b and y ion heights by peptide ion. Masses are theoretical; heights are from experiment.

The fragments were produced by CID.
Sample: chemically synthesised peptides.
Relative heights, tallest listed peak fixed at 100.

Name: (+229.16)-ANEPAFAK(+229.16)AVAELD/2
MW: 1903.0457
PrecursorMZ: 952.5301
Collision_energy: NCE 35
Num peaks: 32
301.207 4 b1
415.250 6 b2
487.790 1 y7^2
544.293 18 b3
546.277 2 y5
596.842 2 y9^2
617.314 2 y6
632.361 1 y10^2
641.346 3 b4
644.377 14 b8^2
679.895 22 b9^2
680.887 3 y11^2
712.383 6 b5
729.429 32 b10^2
745.409 5 y12^2
764.948 35 b11^2
802.430 4 y13^2
829.469 100 b12^2
859.451 9 b6
886.011 94 b13^2
930.488 45 b7
974.572 4 y7
1045.609 6 y8
1192.677 4 y9
1263.715 2 y10
1287.746 3 b8
1358.783 2 b9
1360.767 17 y11
1457.852 1 b10
1489.810 2 y12
1603.853 2 y13
1657.931 2 b12

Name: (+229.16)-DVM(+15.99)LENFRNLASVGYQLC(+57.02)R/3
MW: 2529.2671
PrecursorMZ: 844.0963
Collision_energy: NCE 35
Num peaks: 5
792.409 100 y13^2
796.377 50 y6
849.431 50 y14^2
982.477 50 y8
1053.515 50 y9

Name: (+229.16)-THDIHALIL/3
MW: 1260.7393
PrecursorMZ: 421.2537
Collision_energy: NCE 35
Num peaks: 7
132.102 5 y1
245.186 6 y2
340.229 7 y6^2
452.746 11 b6^2
509.288 87 b7^2
566.366 100 y5
583.304 2 b3

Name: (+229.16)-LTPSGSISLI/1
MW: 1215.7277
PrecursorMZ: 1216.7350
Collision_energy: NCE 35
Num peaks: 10
343.254 3 b1
444.302 28 b2
628.387 11 b4
685.408 13 b5
772.440 58 b6
773.440 32 y8
874.488 18 y9
885.524 71 b7
972.556 93 b8
1085.640 100 b9

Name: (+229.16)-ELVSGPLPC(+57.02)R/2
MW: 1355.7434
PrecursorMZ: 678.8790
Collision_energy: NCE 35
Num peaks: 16
335.150 2 y2
359.213 71 b1
432.202 30 y3
472.297 80 b2
545.286 2 y4
571.365 69 b3
642.339 22 y5
658.397 30 b4
699.361 40 y6
715.419 38 b5
786.393 96 y7
812.472 16 b6
885.461 58 y8
925.556 100 b7
998.545 62 y9
1182.639 13 b9

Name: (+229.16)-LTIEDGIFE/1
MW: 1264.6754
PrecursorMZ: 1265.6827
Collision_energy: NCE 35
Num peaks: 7
444.302 7 b2
557.386 9 b3
686.429 17 b4
801.456 100 b5
858.477 41 b6
971.561 82 b7
1118.630 48 b8

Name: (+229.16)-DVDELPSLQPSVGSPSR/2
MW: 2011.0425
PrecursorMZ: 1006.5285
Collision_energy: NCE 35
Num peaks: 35
345.197 11 b1
359.204 5 y3
444.266 8 b2
446.236 2 y4
457.738 3 y9^2
503.257 6 y5
557.796 11 y11^2
559.292 75 b3
602.326 8 y6
662.865 1 y13^2
688.335 57 b4
689.358 14 y7
727.386 3 y14^2
784.899 4 y15^2
786.410 37 y8
801.419 51 b5
834.434 3 y16^2
898.472 5 b6
914.469 14 y9
985.504 36 b7
1027.553 8 y10
1098.588 14 b8
1114.585 9 y11
1211.638 100 y12
1226.647 33 b9
1323.699 2 b10
1324.722 26 y13
1410.731 6 b11
1453.765 52 y14
1509.800 3 b12
1566.821 3 b13
1568.792 5 y15
1653.853 4 b14
1667.860 8 y16
1837.938 4 b16

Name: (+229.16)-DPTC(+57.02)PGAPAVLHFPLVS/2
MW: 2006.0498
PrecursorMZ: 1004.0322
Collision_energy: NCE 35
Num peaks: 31
345.197 12 b1
415.255 6 y4
543.298 3 b3
562.324 8 y5
699.382 7 y6
703.328 17 b4
723.374 64 b12^2
783.411 26 y15^2
796.908 76 b13^2
800.381 4 b5
812.466 4 y7
831.937 2 y16^2
845.435 10 b14^2
857.402 9 b6
901.977 52 b15^2
911.535 3 y8
928.440 51 b7
951.511 100 b16^2
982.572 3 y9
1025.492 1 b8
1079.625 9 y10
1096.529 9 b9
1150.662 1 y11
1195.598 27 b10
1304.736 8 y13
1308.682 60 b11
1445.741 17 b12
1464.767 1 y14
1565.814 1 y15
1592.809 11 b13
1662.867 11 y16

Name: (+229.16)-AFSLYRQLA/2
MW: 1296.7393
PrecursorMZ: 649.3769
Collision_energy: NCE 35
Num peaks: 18
203.139 4 y2
244.153 1 y4^2
301.207 29 b1
331.198 6 y3
382.227 17 y6^2
448.276 19 b2
484.282 85 b6^2
487.299 8 y4
499.277 5 y8^2
535.308 46 b3
548.311 58 b7^2
604.853 100 b8^2
763.446 7 y6
811.455 35 b5
850.478 29 y7
967.556 9 b6
997.547 45 y8
1095.615 1 b7

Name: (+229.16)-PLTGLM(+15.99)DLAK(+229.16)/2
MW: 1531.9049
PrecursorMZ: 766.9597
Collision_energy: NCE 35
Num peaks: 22
327.223 4 b1
376.276 34 y1
440.307 22 b2
447.313 21 y2
468.275 2 y6^2
496.786 1 y7^2
541.355 25 b3
547.310 3 y8^2
560.397 100 y3
598.376 12 b4
603.852 12 y9^2
675.424 16 y4
711.460 46 b5
822.459 9 y5
858.496 8 b6
935.543 7 y6
973.523 50 b7
992.565 20 y7
1086.607 9 b8
1093.612 25 y8
1157.644 17 b9
1206.697 3 y9

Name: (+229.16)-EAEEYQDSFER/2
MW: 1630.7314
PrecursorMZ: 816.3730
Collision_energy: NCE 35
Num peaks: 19
304.162 1 y2
359.213 13 b1
430.250 8 b2
451.230 2 y3
538.262 100 y4
559.292 21 b3
653.289 5 y5
688.335 32 b4
781.348 4 y6
851.398 13 b5
944.411 20 y7
979.457 12 b6
1073.453 15 y8
1094.484 99 b7
1181.516 8 b8
1202.496 8 y9
1273.533 18 y10
1328.584 5 b9
1457.627 17 b10

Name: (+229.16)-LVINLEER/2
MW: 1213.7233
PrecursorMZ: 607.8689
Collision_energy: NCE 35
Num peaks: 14
175.119 7 y1
304.162 71 y2
343.254 27 b1
433.204 2 y3
442.323 29 b2
546.288 4 y4
555.407 19 b3
660.331 9 y5
669.450 30 b4
773.415 24 y6
782.534 27 b5
872.484 39 y7
911.576 100 b6
1040.619 28 b7

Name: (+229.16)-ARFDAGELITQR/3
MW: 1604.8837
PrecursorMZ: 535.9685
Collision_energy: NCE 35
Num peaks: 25
175.119 5 y1
229.158 7 b2^2
301.207 1 b1
302.692 2 b3^2
303.178 2 y2
315.700 1 y5^2
360.206 100 b4^2
380.222 1 y6^2
395.724 6 b5^2
404.225 10 y3
424.235 3 b6^2
488.756 31 b7^2
517.309 14 y4
545.298 22 b8^2
601.840 13 b9^2
630.393 17 y5
652.364 7 b10^2
716.393 13 b11^2
719.404 1 b4
759.436 2 y6
816.457 7 y7
887.495 28 y8
976.505 1 b7
1002.521 1 y9
1089.589 3 b8